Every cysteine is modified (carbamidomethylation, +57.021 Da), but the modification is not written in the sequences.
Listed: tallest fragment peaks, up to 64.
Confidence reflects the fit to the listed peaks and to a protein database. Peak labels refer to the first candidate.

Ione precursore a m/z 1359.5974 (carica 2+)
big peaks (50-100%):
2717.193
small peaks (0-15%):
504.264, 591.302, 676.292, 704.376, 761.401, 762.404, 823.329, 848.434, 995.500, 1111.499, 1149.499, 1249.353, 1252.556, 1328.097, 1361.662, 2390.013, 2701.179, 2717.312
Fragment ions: y4 = 504.26; y5 = 591.30; b7 = 676.29; y6 = 704.38; y7 = 761.40; y8 = 848.43; y9 = 995.50; y24^2+ = 1252.56
Interpretation: DVLSGM(+15.99)GMPDIFSNGADFSGISEDLK
How sure: likely
Alternatives: DVLSGMGM(+15.99)PDIFSNGADFSGISEDLK [unlikely]
The site of the modification is ambiguous.

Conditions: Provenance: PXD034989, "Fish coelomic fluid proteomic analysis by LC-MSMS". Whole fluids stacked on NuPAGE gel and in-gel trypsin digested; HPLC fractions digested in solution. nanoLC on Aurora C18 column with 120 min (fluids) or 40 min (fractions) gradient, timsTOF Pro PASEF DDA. Proteins were subjected to digestion with trypsin. Run on timsTOF Pro.